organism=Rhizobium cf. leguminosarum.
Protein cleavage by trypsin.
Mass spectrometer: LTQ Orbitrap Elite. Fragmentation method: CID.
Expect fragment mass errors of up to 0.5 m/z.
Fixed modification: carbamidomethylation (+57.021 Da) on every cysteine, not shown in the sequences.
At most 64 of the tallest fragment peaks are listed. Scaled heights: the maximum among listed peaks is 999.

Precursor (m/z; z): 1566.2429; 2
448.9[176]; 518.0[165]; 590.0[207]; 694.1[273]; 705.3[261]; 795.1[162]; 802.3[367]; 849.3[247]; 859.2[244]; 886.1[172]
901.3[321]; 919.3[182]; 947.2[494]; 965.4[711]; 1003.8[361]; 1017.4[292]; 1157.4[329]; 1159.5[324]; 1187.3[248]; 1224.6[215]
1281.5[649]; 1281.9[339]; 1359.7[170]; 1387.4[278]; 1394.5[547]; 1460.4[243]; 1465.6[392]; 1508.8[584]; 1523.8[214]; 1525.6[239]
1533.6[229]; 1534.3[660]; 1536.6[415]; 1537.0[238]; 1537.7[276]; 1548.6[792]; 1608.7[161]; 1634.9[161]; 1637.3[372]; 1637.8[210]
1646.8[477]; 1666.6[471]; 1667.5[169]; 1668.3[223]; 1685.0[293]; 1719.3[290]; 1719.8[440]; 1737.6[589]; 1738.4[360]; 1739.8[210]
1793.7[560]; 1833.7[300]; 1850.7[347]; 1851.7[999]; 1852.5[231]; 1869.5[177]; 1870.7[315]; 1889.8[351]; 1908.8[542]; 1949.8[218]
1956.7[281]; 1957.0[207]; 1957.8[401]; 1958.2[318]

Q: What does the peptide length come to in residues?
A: A total of 31 residues.

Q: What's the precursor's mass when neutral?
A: Using (m/z − 1.00728) × 2, the mass is 3130.471 Da.

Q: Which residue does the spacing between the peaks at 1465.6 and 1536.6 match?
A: The two peaks differ by 71.0; this matches alanine (A), residue mass 71.0.

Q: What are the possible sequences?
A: DGADLYCAVPISMTTAALGGTFDVATLDGTK
Probability correct: 99%
Alternative assignments: none found

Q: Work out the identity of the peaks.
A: y7 (705.3) | b7 (795.1) | y9 (919.3) | b9-H2O (947.2) | b9 (965.4) | b11-H2O (1157.4) | y12 (1224.6) | y13 (1281.5) | y14 (1394.5) | y15 (1465.6) | y30^2+ (1508.8) | y16 (1536.6) | y17 (1637.8) | b16 (1666.6) | b16 isotope (1667.5) | b17 (1737.6) | b17 isotope (1738.4) | b18 (1850.7) | y20 (1956.7)